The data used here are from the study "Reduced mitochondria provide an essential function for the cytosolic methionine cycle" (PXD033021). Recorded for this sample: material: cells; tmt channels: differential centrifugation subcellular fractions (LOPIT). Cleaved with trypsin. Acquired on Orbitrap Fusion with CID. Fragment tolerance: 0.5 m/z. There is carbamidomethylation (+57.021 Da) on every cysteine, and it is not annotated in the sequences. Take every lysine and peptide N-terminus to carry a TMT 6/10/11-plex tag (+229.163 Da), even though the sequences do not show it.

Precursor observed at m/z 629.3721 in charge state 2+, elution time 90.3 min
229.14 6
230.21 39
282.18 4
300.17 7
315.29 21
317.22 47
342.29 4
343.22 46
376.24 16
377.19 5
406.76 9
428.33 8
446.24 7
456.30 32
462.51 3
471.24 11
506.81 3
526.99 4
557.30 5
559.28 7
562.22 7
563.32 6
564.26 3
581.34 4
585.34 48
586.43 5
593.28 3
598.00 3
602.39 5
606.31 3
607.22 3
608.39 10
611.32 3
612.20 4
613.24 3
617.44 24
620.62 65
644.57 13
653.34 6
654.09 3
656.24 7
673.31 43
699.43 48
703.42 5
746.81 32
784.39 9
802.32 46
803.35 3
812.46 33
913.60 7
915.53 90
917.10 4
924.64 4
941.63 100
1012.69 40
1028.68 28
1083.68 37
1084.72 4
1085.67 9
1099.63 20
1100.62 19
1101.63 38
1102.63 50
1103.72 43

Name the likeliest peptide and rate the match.
LIENLEAAR (99%)

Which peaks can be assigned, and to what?
229.14 -> y2-NH3+; 300.17 -> y3-NH3+; 315.29 -> a1+; 317.22 -> y3+; 343.22 -> b1+; 428.33 -> a2+; 446.24 -> y4+; 456.30 -> b2+; 557.30 -> a3+; 559.28 -> y5+; 585.34 -> b3+; 586.43 -> b3+ isotope; 620.62 -> p-H2O++; 656.24 -> y6-NH3+; 673.31 -> y6+; 699.43 -> b4+; 784.39 -> y7-H2O+; 802.32 -> y7+; 803.35 -> y7+ isotope; 812.46 -> b5+; 913.60 -> a6+; 915.53 -> y8+; 924.64 -> b6-NH3+; 941.63 -> b6+; 1012.69 -> b7+; 1083.68 -> b8+; 1084.72 -> b8+ isotope

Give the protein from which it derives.
Eukaryotic peptide chain release factor subunit 1 (PAPYR_376, A0ABQ8UVJ1), residues 44 to 52.

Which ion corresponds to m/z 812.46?
Ion: b5+. m/z: 812.46. Corresponds to the first 5 residues (LIENL), charge 1+.

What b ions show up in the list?
b1, b2, b3, b4, b5, b6, b7 and b8.